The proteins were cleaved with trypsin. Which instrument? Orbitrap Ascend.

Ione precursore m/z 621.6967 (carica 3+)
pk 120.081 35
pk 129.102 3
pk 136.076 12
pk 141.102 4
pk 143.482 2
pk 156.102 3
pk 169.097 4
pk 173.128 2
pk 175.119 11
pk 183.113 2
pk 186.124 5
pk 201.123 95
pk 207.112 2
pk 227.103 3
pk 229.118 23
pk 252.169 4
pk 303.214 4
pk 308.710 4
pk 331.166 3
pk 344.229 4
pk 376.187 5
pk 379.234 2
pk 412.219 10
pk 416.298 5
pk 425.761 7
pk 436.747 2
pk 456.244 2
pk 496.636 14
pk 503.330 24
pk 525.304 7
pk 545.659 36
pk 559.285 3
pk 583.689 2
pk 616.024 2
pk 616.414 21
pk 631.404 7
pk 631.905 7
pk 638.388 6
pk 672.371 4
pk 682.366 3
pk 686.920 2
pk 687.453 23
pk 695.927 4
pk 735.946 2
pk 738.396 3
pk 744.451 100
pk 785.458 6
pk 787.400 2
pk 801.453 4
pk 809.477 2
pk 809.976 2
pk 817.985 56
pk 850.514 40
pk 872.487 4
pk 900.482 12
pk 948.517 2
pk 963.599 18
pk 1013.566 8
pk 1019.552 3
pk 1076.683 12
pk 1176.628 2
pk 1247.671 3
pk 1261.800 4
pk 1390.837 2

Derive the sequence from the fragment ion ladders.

Precursor m/z = 621.6967, charge = 3+, neutral mass = 1862.068 Da.

From the C-terminus, the y series, with water plus one proton (19.018) as its origin:
y1 175.119: +156.101 = R
y2 303.214: +128.095 = K
y3 416.298: +113.084 = L/I
y4 503.330: +87.032 = S
y5 616.414: +113.084 = L/I
y6 687.453: +71.039 = A
y7 850.514: +163.061 = Y
y8 963.599: +113.085 = L/I
y9 1076.683: +113.084 = L/I
y10 1261.800: +185.117 = K(+57.02)
y11 1390.837: +129.037 = E
Beyond the last y ion, up to the whole peptide (MH+): 472.24 = a gap, left open

Beginning at a proton (1.007), read the b ions from the N-terminus:
b2 229.118: +228.111 = a gap (could be D + L/I, or E + V, or M + P, in either order)
b3 376.187: +147.069 = F
b(n) 787.400: +411.213 = a gap, left open
b(n) 900.482: +113.082 = L/I
b(n) 1013.566: +113.084 = L/I
b(n) 1176.628: +163.062 = Y
b(n) 1247.671: +71.043 = A

Between the cleavages of b 376.187 and y 1390.837, by the precursor mass: 97.06 = P

These singly charged ions give only part of the sequence: <228.111>FPEK(+57.02)LLYALSLKR. Any L could be I.

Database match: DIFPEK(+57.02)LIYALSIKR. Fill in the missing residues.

228.111 Da is DI, whose residues add up to 228.111.
Peptide mass: 1862.067 Da (calculated).

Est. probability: 90%
Assigned peaks: 120.081 F immonium, 136.076 Y immonium, 175.119 y1, 201.123 a2, 227.103 internal PE, 229.118 b2, 252.169 y4^2, 303.214 y2, 308.710 y5^2, 344.229 y6^2, 376.187 b3, 412.219 internal PEK(+57.02), 416.298 y3, 425.761 y7^2, 496.636 y12^3, 503.330 y4, 525.304 internal PEK(+57.02)L, 545.659 y13^3, 559.285 internal FPEK(+57.02), 616.024 precursor-NH3^3, 616.414 y5, 631.404 y10^2, 631.905 y10^2 M+1, 638.388 internal PEK(+57.02)LI, 672.371 b11-NH3^2, 686.920 y11-H2O^2, 687.453 y6, 695.927 y11^2, 744.451 y12^2, 787.400 b6, 801.453 internal PEK(+57.02)LIY, 809.477 y13-NH3^2, 809.976 y13-NH3^2 M+1, 817.985 y13^2, 850.514 y7, 872.487 a7, 900.482 b7, 963.599 y8, 1013.566 b8, 1076.683 y9, 1176.628 b9, 1247.671 b10, 1261.800 y10, 1390.837 y11